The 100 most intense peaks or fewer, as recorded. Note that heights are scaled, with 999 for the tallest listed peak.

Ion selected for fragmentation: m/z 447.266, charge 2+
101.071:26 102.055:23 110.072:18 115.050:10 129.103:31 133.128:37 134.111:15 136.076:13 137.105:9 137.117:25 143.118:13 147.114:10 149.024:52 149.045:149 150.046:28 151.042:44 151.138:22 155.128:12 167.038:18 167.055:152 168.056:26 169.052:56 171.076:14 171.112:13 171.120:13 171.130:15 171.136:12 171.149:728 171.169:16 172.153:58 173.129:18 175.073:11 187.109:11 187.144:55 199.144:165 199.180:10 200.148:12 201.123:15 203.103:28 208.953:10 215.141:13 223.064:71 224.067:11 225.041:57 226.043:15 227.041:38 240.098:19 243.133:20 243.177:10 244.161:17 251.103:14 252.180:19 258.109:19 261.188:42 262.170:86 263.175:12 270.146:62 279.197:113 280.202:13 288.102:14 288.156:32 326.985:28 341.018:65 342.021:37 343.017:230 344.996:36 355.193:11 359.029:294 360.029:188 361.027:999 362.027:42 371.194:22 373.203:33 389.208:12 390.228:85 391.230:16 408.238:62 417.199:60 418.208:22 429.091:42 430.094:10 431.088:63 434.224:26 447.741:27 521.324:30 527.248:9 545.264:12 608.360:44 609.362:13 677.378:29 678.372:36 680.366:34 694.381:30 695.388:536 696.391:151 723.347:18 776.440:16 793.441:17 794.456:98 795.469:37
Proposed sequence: VVSSIEQK(+4.03)
Conf.: 99%
Modifications: a SILAC label on K8 | Molecular formula: C38H64[2H]4N10O14 | Explained intensity: 42% | Cleavages seen: 7 of 7 | Protein's organism: Homo sapiens
Ions assigned: [(101.07, "immonium Q"), (102.06, "immonium E"), (133.13, "y1-H2O"), (134.11, "y1-NH3"), (151.14, "y1"), (171.15, "a2"), (172.15, "a2 isotope"), (199.14, "b2"), (200.15, "b2 isotope"), (261.19, "y2-H2O"), (262.17, "y2-NH3"), (263.18, "y2-NH3 isotope"), (270.15, "internal SSI-H2O"), (279.20, "y2"), (280.20, "y2 isotope"), (288.16, "internal SSI"), (371.19, "internal IEQ"), (390.23, "y3-H2O"), (391.23, "y3-H2O isotope"), (408.24, "y3"), (417.20, "internal SSIE"), (521.32, "y4"), (608.36, "y5"), (609.36, "y5 isotope"), (677.38, "y6-H2O"), (695.39, "y6"), (696.39, "y6 isotope"), (776.44, "y7-H2O"), (794.46, "y7")]

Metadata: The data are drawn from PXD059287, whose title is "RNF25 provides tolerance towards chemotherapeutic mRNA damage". The sample was prepared from Homo sapiens. Sample details: strain: HAP1; material: cells; dose: 5 µM; time: 4 hours; extract: diGly (ubiquitin remnant) peptide enrichment. Proteins were subjected to digestion with trypsin. MS instrument: Q Exactive Plus | fragmentation: HCD.